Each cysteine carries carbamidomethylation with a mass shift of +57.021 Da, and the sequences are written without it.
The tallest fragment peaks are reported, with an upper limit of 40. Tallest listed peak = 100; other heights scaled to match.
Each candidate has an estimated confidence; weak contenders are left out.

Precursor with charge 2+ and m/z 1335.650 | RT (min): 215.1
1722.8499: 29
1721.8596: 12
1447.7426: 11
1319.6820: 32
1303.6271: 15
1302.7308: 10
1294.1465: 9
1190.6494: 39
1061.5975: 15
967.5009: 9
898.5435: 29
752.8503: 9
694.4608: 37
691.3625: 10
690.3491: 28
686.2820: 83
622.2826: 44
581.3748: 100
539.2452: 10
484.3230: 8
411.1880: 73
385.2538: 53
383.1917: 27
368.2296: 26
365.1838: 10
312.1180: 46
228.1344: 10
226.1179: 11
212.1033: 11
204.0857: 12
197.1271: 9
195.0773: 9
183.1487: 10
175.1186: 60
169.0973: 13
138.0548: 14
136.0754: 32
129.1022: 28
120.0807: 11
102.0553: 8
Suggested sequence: QAEVQMYVCNKEEYGFLPVPLR
Match confidence: high
Elemental formula: C120H184N30O35S2 | Matched intensity: 60% | Cleavages seen: 10 of 21 | Protein: Procollagen galactosyltransferase 1 (COLGALT1, Q8NBJ5) | Position in protein: 275-296 | Taxon: Homo sapiens | Neutral mass: 2669.285 Da
What each peak is:
102.0553	imm E
120.0807	imm F
136.0754	imm Y
175.1186	y1
197.1271	int(PV)
228.1344	int(VQ)
312.1180	b3-NH3
368.2296	y3-NH3
385.2538	y3
411.1880	b4-NH3
484.3230	y4
539.2452	b5-NH3
581.3748	y5
694.4608	y6
898.5435	y8
1061.5975	y9
1190.6494	y10
1319.6820	y11
1721.8596	y14

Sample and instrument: Organism(s): Homo sapiens. Recorded for this sample: material: fibroblast cells; treatment: interleukin 1-beta; extract: nuclear protein fraction; method: data-dependent LC-MS/MS, Q Exactive, label-free. Peptides were produced with trypsin as the protease. Fragmentation method: HCD.